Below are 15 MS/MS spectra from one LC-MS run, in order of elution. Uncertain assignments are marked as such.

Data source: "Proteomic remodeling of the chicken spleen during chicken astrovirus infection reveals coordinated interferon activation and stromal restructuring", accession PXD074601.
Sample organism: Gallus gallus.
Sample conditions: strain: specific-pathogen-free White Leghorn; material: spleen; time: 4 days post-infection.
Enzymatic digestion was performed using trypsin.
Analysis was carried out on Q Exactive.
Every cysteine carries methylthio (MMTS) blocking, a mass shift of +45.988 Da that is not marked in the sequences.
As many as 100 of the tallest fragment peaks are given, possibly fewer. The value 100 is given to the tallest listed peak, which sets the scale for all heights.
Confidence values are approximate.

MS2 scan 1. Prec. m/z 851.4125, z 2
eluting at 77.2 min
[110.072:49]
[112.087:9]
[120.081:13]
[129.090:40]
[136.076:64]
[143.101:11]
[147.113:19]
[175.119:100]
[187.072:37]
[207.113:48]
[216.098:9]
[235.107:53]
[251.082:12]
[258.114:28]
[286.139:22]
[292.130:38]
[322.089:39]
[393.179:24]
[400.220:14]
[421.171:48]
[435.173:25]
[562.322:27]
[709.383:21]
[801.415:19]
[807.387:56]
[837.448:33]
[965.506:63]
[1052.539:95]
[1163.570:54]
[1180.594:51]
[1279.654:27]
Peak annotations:
- y1+ +K, 147.113
- y5+, 562.322
- y6+ +F, 709.383
- y8+ +GA, 837.448
- y10+ +GA, 965.506
- y11+ +S, 1052.539
- y12+ +Q, 1180.594
- y13+ +V, 1279.654
- b2+ +YA, 235.107
- b3+ +G, 292.130
- b4+ +E, 421.171
- y12-NH3+, 1163.570
- a2+, 207.113
- a4+, 393.179
- internal-GE, 187.072
- internal-QS, 216.098
- internal-GEV, 286.139
- immonium F, 120.081
- immonium Y, 136.076
Possible peptides:
1. YAGEVQSGAGAFTNSLK via the M+2 peak, probable
Calculated mass: 1698.8213 Da
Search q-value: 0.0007
Source protein: Signal recognition particle subunit SRP68 (SRP68, Q5ZJ33)
Protein's organism: Gallus gallus

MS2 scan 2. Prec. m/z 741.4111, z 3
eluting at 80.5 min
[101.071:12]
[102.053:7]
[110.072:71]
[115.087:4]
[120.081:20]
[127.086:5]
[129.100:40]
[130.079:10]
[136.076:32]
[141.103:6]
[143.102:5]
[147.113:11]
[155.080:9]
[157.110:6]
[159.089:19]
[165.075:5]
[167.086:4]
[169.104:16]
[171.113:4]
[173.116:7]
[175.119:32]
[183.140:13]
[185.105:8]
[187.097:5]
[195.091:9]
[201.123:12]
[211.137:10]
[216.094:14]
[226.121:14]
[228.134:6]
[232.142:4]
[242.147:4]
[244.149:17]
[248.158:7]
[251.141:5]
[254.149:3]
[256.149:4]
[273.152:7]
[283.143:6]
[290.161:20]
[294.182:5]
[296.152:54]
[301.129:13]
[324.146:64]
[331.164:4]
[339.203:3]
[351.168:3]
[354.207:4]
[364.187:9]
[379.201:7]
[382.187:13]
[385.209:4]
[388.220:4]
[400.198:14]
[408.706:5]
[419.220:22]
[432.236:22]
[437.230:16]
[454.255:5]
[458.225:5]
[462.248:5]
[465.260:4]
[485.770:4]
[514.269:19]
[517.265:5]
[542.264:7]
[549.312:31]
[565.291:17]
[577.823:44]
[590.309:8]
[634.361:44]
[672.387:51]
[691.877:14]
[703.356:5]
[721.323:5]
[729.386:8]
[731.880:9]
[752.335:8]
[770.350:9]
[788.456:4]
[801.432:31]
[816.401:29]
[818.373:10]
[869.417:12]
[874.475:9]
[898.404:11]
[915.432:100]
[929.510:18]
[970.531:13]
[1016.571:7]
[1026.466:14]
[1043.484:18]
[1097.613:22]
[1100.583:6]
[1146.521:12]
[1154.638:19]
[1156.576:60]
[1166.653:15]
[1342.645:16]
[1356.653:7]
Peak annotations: nothing assigned
Possible peptides: unassigned

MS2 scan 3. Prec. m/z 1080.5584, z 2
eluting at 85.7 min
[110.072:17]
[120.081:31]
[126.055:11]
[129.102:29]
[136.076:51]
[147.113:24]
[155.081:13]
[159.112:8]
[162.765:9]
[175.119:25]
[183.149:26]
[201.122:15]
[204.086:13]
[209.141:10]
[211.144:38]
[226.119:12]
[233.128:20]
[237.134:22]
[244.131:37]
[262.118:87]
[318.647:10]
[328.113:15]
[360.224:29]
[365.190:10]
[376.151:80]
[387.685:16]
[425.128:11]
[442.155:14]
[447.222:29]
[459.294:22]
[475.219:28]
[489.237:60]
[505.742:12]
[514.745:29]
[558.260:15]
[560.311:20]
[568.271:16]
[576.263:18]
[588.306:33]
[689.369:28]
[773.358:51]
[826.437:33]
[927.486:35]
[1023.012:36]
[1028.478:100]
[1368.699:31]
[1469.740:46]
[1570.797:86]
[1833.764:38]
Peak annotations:
- y1+ +K, 147.113
- y3+ +VN, 360.224
- y4+ +V, 459.294
- y7+ +HTE, 826.437
- y8+ +T, 927.486
- y12+, 1368.699
- y18++, 1023.012
- b2+ +LP, 211.144
- b4+ +YD, 489.237
- b5+ +V, 588.306
- b13+, 1469.740
- b14+ +T, 1570.797
- y1-H2O+, 129.102
- y2-NH3+, 244.131
- a2+, 183.149
- a5+, 560.311
- internal-VT, 201.122
- internal-PYD, 376.151
- internal-PYDV, 475.219
- internal-PYDVT, 576.263
- immonium H, 110.072
- immonium Y, 136.076
Possible peptides:
1. LPYDVTTEQALTHTEVVNK via the M+2 peak, secure
Calculated mass: 2157.0954 Da
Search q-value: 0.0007
Source protein: IQ motif containing GTPase activating protein 2 (IQGAP2, A0A8V0Y7K9)
Protein's organism: Gallus gallus

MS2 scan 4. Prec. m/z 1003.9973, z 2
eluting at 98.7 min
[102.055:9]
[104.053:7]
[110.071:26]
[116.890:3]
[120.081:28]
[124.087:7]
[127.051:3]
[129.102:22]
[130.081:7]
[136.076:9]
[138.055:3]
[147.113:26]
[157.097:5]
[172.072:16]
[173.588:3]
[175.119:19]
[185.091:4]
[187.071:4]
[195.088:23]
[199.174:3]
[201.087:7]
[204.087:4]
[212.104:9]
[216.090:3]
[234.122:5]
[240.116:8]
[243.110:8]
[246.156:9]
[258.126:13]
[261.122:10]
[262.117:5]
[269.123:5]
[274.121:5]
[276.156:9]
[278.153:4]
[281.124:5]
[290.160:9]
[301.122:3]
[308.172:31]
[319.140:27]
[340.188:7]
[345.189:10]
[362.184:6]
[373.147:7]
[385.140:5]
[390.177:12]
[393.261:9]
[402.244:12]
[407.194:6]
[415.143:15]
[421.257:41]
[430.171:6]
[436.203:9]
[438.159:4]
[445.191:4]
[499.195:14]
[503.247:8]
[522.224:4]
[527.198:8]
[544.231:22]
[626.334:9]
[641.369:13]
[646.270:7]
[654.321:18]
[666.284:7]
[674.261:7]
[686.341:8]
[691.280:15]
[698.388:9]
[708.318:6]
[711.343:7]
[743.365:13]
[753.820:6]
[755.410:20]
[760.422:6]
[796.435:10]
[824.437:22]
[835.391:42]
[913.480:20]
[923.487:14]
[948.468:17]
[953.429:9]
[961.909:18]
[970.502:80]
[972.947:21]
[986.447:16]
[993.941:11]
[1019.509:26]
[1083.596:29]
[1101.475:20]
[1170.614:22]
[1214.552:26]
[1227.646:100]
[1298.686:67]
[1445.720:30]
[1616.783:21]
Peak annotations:
- y1+ +R, 175.119
- y2+ +A, 246.156
- y4+ +GV, 402.244
- y7+ +PAA, 641.369
- y8+ +G, 698.388
- y9+ +G, 755.410
- y11+ +GT, 913.480
- y12+ +G, 970.502
- y13+ +L, 1083.596
- y14+ +S, 1170.614
- y15+ +G, 1227.646
- y16+ +A, 1298.686
- y19+ +GNF, 1616.783
- b2+ +GN, 172.072
- b3+ +F, 319.140
- b4+ +A, 390.177
- b7+ +GNF, 708.318
- b4-NH3+, 373.147
- b5-NH3+, 430.171
- b7-NH3+, 691.280
- a4+, 362.184
- internal-GGP, 212.104
- internal-AGN, 243.110
- immonium F, 120.081
Possible peptides:
1. GNFAGNFAGSLGGTGGPAAGVAR via the M+1 peak, secure
Calculated mass: 2004.9766 Da
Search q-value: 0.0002
Source protein: Heterogeneous nuclear ribonucleoprotein M (HNRNPM, A0A8V1AIA0)
Protein's organism: Gallus gallus

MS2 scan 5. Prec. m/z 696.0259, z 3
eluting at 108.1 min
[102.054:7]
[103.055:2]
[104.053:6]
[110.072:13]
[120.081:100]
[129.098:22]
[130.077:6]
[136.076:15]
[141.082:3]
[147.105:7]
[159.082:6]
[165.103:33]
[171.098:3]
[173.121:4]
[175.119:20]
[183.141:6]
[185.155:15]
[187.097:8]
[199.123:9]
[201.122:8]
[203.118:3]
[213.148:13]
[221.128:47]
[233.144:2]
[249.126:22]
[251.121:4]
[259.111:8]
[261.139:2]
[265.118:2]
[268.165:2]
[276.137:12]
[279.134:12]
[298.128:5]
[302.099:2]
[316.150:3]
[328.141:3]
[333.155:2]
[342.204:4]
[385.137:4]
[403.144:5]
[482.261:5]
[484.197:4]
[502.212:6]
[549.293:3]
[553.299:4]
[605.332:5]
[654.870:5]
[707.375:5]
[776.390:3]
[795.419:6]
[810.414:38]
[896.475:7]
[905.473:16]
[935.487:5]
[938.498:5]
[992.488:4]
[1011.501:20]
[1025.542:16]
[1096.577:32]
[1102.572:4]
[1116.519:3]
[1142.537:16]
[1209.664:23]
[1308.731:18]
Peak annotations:
- y1+ +R, 175.119
- y6+, 810.414
- y8+ +SK, 1025.542
- y9+ +A, 1096.577
- y10+ +I, 1209.664
- y10++, 605.332
- y11+ +V, 1308.731
- y11++, 654.870
- y16++, 905.473
- b2+ +FQ, 276.137
- b3+ +G, 333.155
- y16-H2O++, 896.475
- b2-NH3+, 259.111
- internal-TV, 201.122
- internal-GED, 302.099
- internal-DTV, 316.150
- internal-GEDT, 403.144
- immonium E, 102.054
- immonium F, 120.081
- immonium Y, 136.076
Possible peptides:
1. FQGEDTVVIASKPYIFDR via the M+1 peak, secure
Calculated mass: 2084.0579 Da
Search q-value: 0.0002
Source protein: Kinesin-like protein (KIF5B, E1C3A1)
Protein's organism: Gallus gallus

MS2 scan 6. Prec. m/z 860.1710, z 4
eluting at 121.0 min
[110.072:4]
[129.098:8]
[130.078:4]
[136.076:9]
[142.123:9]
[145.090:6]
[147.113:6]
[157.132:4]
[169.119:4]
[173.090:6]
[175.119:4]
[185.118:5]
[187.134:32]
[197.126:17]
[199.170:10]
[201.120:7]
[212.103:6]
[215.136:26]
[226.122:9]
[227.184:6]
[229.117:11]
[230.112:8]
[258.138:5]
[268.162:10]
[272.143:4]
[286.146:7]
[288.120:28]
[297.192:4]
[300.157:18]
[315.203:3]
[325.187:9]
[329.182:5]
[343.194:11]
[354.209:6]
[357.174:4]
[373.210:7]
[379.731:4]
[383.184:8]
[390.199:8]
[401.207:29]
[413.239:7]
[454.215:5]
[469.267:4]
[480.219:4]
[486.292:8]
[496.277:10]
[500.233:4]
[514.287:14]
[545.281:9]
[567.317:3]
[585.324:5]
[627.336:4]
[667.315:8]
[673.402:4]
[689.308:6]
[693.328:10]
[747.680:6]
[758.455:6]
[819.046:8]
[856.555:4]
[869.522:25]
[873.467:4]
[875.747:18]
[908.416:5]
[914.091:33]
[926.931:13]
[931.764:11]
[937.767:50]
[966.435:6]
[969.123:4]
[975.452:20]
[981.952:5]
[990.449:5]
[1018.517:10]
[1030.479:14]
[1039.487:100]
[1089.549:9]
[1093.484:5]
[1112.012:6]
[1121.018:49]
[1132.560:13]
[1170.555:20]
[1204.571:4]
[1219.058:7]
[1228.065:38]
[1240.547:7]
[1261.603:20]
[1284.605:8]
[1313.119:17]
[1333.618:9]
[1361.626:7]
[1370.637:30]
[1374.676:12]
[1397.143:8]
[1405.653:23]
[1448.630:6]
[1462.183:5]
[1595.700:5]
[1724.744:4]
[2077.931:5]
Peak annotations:
- y1+ +K, 147.113
- y3+ +NE, 390.199
- y6+ +RLV, 758.455
- y6++, 379.731
- y7+ +D, 873.467
- y9+ +SE, 1089.549
- y9++, 545.281
- y10+ +D, 1204.571
- y11+ +E, 1333.618
- y11++, 667.315
- y12+ +D, 1448.630
- y13+ +F, 1595.700
- y14+ +E, 1724.744
- y15++ +K, 926.931
- y17++ +PQ, 1039.487
- y17+++, 693.328
- y18++ +Y, 1121.018
- y18+++, 747.680
- y19++ +V, 1170.555
- y20++ +D, 1228.065
- y20+++, 819.046
- y21++ +I, 1284.605
- y22++ +G, 1313.119
- y22+++, 875.747
- y23++ +N[+0.9840], 1370.637
- y23+++, 914.091
- y24+++ +A, 937.767
- y25+++ +L, 975.452
- b2+ +IT, 215.136
- b4+ +AD, 401.207
- b5+ +L, 514.287
- y5-NH3+, 585.324
- y16-H2O++, 981.952
- y17-H2O++, 1030.479
- y18-H2O++, 1112.012
- y20-H2O++, 1219.058
- y23-H2O++, 1361.626
- y24-H2O++, 1397.143
- b2-H2O+, 197.126
- b3-H2O+, 268.162
- b5-H2O+, 496.277
- a4+, 373.210
- a5+, 486.292
- internal-TA, 173.090
- internal-DL, 229.117
- internal-TAD, 288.120
- internal-ADL, 300.157
- internal-LAN[+0.9840]G, 357.174
- internal-ADLL, 413.239
- immonium Y, 136.076
Possible peptides:
1. ITADLLAN[+0.9840]GIDVYPQKEFDEDSEDRLVNEK, favoured
2. ITADLLANGIDVYPQKEFDEDSEDRLVNEK via the M+1 peak, outside chance
Deamidation and a 13C precursor both add about 1 Da.

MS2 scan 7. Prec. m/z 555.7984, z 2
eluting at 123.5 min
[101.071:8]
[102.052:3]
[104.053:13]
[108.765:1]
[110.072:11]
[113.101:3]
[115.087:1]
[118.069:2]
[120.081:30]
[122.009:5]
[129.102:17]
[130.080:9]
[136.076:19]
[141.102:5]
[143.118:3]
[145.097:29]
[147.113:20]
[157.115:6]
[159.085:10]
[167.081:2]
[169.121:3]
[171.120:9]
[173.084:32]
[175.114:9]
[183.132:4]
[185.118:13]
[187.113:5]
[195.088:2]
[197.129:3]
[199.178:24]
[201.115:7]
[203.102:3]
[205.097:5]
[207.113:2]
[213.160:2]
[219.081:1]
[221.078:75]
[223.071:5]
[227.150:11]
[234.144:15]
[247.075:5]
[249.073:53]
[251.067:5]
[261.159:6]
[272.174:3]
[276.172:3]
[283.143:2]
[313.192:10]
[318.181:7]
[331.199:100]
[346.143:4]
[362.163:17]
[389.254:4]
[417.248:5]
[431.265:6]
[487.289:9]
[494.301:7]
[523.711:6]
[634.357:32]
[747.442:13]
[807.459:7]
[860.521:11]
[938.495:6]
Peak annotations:
- y1+ +K, 147.113
- y2+ +S, 234.144
- y3+ +P, 331.199
- y5+ +GV, 487.289
- y6+ +F, 634.357
- y7+ +I, 747.442
- y8+ +L, 860.521
- b2+ +CV, 249.073
- b3+ +L, 362.163
- y1-H2O+, 129.102
- y3-H2O+, 313.192
- a1+, 122.009
- a2+, 221.078
- internal-VP, 197.129
- internal-FG, 205.097
- internal-VL, 213.160
- internal-IF, 261.159
- internal-IFG, 318.181
- internal-IFGV, 417.248
- internal-LIFG, 431.265
- immonium F, 120.081
Possible peptides:
1. CVLIFGVPSK via the M+2 peak, secure
Calculated mass: 1107.5821 Da
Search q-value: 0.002
Source protein: Delta-aminolevulinic acid dehydratase (HDHD3, A0A8V1AB74)
Protein's organism: Gallus gallus

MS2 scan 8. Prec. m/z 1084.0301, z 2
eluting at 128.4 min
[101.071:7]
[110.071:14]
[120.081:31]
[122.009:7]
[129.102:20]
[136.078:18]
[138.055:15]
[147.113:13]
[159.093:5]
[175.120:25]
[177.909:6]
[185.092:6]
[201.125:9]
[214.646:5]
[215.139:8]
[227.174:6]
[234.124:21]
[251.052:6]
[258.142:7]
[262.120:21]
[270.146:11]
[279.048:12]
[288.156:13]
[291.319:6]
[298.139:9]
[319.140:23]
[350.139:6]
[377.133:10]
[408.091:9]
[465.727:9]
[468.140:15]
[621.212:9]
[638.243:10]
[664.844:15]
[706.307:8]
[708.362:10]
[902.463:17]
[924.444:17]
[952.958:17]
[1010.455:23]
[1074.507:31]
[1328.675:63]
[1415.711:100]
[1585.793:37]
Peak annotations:
- y1+ +K, 147.113
- y8+, 902.463
- y12+, 1328.675
- y12++, 664.844
- y13+ +S, 1415.711
- y13++, 708.362
- y15+ +GI, 1585.793
- y17++ +CL, 924.444
- y18++ +G, 952.958
- b2+ +NF, 262.120
- b3+ +G, 319.140
- b4+ +C, 468.140
- b6+ +LG, 638.243
- b19++, 1010.455
- y1-H2O+, 129.102
- y2-NH3+, 201.125
- b6-NH3+, 621.212
- a2+, 234.124
- precursor-H2O++, 1074.507
- internal-SP, 185.092
- internal-GIS, 258.142
- internal-GCLG, 377.133
- immonium F, 120.081
Possible peptides:
1. NFGCLGISPSLEGLRDENAK via the M+1 peak, probable
Calculated mass: 2165.0245 Da
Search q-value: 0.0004

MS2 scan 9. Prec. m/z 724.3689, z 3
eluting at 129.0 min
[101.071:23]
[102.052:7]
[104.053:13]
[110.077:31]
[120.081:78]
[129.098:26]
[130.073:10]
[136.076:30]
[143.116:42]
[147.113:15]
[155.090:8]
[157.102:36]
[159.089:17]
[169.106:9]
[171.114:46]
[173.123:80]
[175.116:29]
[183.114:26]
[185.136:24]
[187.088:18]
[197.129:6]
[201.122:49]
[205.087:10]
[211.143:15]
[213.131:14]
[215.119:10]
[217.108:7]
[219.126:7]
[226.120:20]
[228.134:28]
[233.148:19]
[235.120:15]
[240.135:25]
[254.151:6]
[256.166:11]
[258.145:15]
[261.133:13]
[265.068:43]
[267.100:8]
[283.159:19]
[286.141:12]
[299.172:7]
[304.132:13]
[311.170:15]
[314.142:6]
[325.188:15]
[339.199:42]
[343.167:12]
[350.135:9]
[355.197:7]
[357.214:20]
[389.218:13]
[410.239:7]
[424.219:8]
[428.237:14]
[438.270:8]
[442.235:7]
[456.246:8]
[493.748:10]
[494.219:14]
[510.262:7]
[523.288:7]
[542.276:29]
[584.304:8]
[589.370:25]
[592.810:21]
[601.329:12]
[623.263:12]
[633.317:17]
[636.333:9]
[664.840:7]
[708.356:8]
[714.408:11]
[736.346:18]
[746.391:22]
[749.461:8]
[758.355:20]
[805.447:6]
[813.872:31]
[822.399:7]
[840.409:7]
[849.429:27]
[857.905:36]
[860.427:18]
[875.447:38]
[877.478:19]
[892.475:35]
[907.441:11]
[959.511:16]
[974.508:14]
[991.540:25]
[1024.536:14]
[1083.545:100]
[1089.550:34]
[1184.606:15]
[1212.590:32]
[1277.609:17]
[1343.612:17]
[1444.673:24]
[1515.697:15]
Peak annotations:
- y1+ +R, 175.116
- y4+ +ACV, 494.219
- y5+ +E, 623.263
- y6+ +L, 736.346
- y7+ +L, 849.429
- y8++ +H, 493.748
- y9+ +P, 1083.545
- y9++, 542.276
- y10+ +E, 1212.590
- y11+ +M, 1343.612
- y12+ +T, 1444.673
- y13+ +A, 1515.697
- y13++, 758.355
- y14++ +Q, 822.399
- y15++ +A, 857.905
- y16++ +V, 907.441
- b3+ +VGV, 256.166
- b4+ +T, 357.214
- b12+, 1184.606
- y14-NH3++, 813.872
- b4-H2O+, 339.199
- b5-H2O+, 438.270
- internal-GVT-H2O, 240.135
- internal-GVT, 258.145
- internal-VAQ, 299.172
- internal-ATM, 304.132
- immonium Q, 101.071
- immonium M, 104.053
Possible peptides:
1. VGVTVAQATMEPHLLEACVR via the M+1 peak, secure
Calculated mass: 2169.0745 Da
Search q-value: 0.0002

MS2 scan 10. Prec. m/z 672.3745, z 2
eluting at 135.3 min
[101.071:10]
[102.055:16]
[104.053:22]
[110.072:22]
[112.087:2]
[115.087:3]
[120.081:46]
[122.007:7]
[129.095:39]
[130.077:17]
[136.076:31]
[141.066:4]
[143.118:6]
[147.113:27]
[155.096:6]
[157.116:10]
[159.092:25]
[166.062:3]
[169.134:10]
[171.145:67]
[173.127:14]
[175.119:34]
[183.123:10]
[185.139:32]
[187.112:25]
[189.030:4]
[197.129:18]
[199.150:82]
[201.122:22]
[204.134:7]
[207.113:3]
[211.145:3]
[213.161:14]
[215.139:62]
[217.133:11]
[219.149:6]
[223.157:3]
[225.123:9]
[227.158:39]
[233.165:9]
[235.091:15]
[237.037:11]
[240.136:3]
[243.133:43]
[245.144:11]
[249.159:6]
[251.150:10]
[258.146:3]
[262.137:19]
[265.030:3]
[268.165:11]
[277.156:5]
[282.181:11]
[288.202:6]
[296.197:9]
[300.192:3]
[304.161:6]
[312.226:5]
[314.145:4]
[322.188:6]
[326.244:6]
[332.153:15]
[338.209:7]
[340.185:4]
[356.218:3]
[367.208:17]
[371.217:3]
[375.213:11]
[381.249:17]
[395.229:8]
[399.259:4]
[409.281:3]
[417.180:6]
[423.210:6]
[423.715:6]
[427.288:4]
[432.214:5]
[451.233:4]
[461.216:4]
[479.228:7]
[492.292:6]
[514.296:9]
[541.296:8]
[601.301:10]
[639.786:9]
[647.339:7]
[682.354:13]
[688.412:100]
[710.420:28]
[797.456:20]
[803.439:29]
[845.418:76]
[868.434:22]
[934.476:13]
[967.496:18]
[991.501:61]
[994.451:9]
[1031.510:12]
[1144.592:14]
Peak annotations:
- y1+ +K, 147.113
- y2+ +G, 204.134
- y5+ +SFY, 601.301
- y7+ +PF, 845.418
- y7++, 423.210
- y9+ +SV, 1031.510
- y10+ +L, 1144.592
- b3+ +VVL, 312.226
- b4+ +S, 399.259
- b4-H2O+, 381.249
- immonium F, 120.081
- immonium Y, 136.076
- y7++ isotope, 423.715
Possible peptides:
1. VVLSVPFSFYGK via the M+1 peak, favoured

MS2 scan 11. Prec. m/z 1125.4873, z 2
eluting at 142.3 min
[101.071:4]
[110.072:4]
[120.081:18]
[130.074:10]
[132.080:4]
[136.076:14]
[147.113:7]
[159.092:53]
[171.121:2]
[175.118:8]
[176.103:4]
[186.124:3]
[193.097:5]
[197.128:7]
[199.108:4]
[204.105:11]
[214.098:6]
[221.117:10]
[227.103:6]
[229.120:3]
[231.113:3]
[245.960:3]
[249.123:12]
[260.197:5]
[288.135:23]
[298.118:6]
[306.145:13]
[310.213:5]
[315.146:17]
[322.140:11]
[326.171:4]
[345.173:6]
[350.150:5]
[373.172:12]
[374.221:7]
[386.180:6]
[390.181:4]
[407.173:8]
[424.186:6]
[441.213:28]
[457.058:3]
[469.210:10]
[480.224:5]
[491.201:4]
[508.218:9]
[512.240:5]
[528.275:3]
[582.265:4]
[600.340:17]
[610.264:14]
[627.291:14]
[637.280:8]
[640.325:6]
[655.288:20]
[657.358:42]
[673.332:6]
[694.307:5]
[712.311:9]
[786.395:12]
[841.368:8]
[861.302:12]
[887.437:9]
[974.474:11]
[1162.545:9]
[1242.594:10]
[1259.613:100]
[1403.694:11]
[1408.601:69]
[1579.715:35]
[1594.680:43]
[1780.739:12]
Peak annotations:
- y1+ +K, 147.113
- y2+ +L, 260.197
- y5+ +PEN, 600.340
- y6+ +G, 657.358
- y7+ +E, 786.395
- y8+ +T, 887.437
- y9+ +S, 974.474
- y11+ +TS, 1162.545
- y12+ +P, 1259.613
- y13+ +C, 1408.601
- y14+ +W, 1594.680
- y15+ +W, 1780.739
- b2+ +FT, 249.123
- b3+ +G, 306.145
- b4+ +Y, 469.210
- b5+ +W, 655.288
- b6+ +W, 841.368
- y6-NH3+, 640.325
- y12-NH3+, 1242.594
- b2-H2O+, 231.113
- b3-H2O+, 288.135
- b5-H2O+, 637.280
- a4+, 441.213
- a5+, 627.291
- internal-PT, 199.108
- internal-PE, 227.103
- internal-TGY, 322.140
- internal-YW, 350.150
- internal-PTSS, 373.172
- internal-GYW, 407.173
- internal-TGYW, 508.218
- immonium F, 120.081
- immonium Y, 136.076
- immonium W, 159.092
Possible peptides:
1. FTGYWWCPTSSTEGPENLK via the M+1 peak, secure
Calculated mass: 2247.9605 Da
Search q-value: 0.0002
Source protein: dipeptidyl-peptidase IV (DPP9, A0A3Q2U8J3)
Protein's organism: Gallus gallus

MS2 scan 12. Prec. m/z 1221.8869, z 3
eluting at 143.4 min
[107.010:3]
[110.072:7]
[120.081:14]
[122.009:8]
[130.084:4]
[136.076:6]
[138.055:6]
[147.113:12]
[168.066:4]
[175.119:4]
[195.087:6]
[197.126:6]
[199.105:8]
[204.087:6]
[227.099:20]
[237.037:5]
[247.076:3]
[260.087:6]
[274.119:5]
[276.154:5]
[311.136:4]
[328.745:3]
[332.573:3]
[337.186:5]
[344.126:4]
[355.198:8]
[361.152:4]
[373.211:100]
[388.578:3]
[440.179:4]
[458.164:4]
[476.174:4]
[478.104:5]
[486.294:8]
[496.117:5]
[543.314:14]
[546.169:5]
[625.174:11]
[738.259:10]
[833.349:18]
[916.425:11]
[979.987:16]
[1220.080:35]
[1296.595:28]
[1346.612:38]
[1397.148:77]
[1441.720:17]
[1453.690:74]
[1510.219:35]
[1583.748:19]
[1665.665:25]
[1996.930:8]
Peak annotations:
- y1+ +K, 147.113
- y2+ +E, 276.154
- y3+ +P, 373.211
- y4+ +L, 486.294
- y5+ +G, 543.314
- y8+ +DEE, 916.425
- y14+, 1665.665
- y14++, 833.349
- y23++, 1346.612
- y24++ +T, 1397.148
- y25++ +L, 1453.690
- y26++ +L, 1510.219
- y27++ +F, 1583.748
- b2+ +CS, 237.037
- b5+ +DGS, 496.117
- b18+, 1996.930
- y1-NH3+, 130.084
- y3-H2O+, 355.198
- b5-H2O+, 478.104
- b6-H2O+, 625.174
- b7-H2O+, 738.259
- a1+, 122.009
- internal-PV, 197.126
- internal-MD, 247.076
- internal-SDG, 260.087
- internal-PMD, 344.126
- immonium F, 120.081
- immonium Y, 136.076
Possible peptides:
1. CSDGSFLLTTFPRPVTVEPMDQYDDEEGLPEK via the M+2 peak, probable
Calculated mass: 3660.6310 Da
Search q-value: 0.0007

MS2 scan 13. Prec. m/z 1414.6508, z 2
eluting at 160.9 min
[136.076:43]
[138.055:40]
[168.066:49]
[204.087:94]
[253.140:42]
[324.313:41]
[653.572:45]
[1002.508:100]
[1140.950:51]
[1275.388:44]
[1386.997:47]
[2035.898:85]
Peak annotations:
- y9+, 1002.508
- b19+, 2035.898
Possible peptides:
1. VFGMEDLPSSLSLGCENPLQEASTEK via the M+1 peak, uncertain

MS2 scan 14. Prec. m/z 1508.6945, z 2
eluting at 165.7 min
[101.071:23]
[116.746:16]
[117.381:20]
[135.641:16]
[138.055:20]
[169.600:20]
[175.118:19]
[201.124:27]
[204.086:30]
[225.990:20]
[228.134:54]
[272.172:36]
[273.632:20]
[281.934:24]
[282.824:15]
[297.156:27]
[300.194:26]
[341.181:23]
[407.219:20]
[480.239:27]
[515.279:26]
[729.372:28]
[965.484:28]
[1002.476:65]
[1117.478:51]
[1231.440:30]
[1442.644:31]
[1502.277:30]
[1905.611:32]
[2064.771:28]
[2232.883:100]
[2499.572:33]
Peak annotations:
- y1+ +R, 175.118
- y2+ +P, 272.172
- y5+ +YFF, 729.372
- y7+ +SW, 1002.476
- b2+ +SI, 201.124
- b3+ +V, 300.194
- b5+ +QS, 515.279
- immonium Q, 101.071
Possible peptides:
1. SIVQSAPVPAN[+0.9840]GDSVCPEVDSWYFFPR via the M+2 peak, favoured
2. SIVQSAPVPANGDSVCPEVDSWYFFPR via the M+3 peak, outside chance
Deamidation and a 13C precursor both add about 1 Da.
Source protein: inorganic diphosphatase (PPA2, A0A8V0XKR9)
Protein's organism: Gallus gallus

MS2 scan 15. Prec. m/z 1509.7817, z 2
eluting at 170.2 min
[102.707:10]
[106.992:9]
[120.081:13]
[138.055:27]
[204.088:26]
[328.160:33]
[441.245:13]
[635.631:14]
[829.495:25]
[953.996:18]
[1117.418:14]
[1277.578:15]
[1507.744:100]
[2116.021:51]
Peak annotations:
- y7+, 829.495
- y17++, 953.996
- b3+ +NNV, 328.160
- b4+ +L, 441.245
Possible peptides:
1. NNVLIVCVPNPPIDEN[+0.9840]NPTVPVTMLIR, outside chance
2. NNVLIVCVPNPPIDENNPTVPVTMLIR via the M+1 peak, outside chance
3. NNVLIVCVPNPPIDENN[+0.9840]PTVPVTMLIR, outside chance
Deamidation and a 13C precursor both add about 1 Da.